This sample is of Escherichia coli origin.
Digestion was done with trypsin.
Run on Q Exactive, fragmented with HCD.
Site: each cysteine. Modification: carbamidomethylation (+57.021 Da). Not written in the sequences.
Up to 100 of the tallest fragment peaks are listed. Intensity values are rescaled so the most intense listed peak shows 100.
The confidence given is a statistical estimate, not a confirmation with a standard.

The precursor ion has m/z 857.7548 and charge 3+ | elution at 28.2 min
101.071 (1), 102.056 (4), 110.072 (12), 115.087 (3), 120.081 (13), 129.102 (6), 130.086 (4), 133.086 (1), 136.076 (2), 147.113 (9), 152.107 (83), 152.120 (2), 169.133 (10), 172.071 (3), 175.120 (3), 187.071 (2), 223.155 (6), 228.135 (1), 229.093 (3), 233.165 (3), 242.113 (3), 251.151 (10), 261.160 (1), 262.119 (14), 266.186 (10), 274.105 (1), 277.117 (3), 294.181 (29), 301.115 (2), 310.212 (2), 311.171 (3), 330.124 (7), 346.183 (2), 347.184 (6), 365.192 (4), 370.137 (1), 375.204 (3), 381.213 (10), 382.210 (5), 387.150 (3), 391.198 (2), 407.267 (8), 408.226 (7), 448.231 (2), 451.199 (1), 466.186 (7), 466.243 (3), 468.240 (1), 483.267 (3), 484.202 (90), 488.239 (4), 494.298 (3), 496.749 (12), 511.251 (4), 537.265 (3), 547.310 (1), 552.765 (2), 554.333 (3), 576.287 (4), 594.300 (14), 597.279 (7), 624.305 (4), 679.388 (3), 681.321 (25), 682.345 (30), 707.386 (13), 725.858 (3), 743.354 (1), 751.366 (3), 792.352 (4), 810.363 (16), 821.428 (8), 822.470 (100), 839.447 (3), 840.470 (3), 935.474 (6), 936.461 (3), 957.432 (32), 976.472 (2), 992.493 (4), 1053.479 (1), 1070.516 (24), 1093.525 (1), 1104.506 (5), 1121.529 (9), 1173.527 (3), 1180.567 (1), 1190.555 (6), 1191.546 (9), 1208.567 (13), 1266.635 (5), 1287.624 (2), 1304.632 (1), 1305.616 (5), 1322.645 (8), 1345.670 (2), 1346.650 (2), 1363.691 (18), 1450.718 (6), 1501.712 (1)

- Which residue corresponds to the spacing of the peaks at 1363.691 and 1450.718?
  Subtraction gives 87.027, which matches the residue mass of serine (S) (87.032).

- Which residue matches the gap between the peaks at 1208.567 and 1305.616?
  The spacing of 97.049 matches proline (P), whose residue mass is 97.053.

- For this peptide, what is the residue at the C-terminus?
  K = lysine.

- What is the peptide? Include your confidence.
  HLNTQLNNGESPK[+68.0262]LFEGSENFK
How sure: 0.90

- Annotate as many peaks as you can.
  147.113	y1 +K
294.181	y2 +F
408.226	y3 +N
537.265	y4 +E
624.305	y5 +S
681.321	y6 +G
810.363	y7 +E
957.432	y8 +F
1070.516	y9 +L
1266.635	y10 +K[+68.0262]
1363.691	y11 +P
682.345	y11^2
1450.718	y12 +S
725.858	y12^2
251.151	b2 +HL
365.192	b3 +N
466.243	b4 +T
594.300	b5 +Q
707.386	b6 +L
821.428	b7 +N
935.474	b8 +N
468.240	b8^2
992.493	b9 +G
496.749	b9^2
1121.529	b10 +E
1208.567	b11 +S
1305.616	b12 +P
751.366	b13^2 +K[+68.0262]
129.102	y1-18
130.086	y1-17
391.198	y3-17
792.352	y7-18
1053.479	y9-17
1345.670	y11-18
1346.650	y11-17
347.184	b3-18
448.231	b4-18
576.287	b5-18
488.239	b9-17^2
1104.506	b10-17
552.765	b10-17^2
1190.555	b11-18
1191.546	b11-17
1287.624	b12-18
223.155	a2
679.388	a6
1180.567	a11
172.071	int(NG)
187.071	int(GE)
228.135	int(LN)
229.093	int(NN)
233.165	int(LF-28)
261.160	int(LF)
262.119	int(NF)
274.105	int(GES)
277.117	int(FE)
301.115	int(NGE)
310.212	int(K[+68.0262]L)
381.213	int(SPK[+68.0262])
407.267	int(PK[+68.0262]L)
494.298	int(SPK[+68.0262]L)
554.333	int(PK[+68.0262]LF)
101.071	imm Q
102.056	imm E
110.072	imm H
120.081	imm F

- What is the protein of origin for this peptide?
  ADP-L-glycero-D-manno-heptose-6-epimerase (hldD, P67911), residues 187 to 208.

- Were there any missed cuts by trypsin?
  None present.

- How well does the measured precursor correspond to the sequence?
  m/z calculated: 857.7540. Resulting error: +0.9 ppm.

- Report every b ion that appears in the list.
  b2, b3, b4, b5, b6, b7, b8, b9, b10, b11, b12 and b13.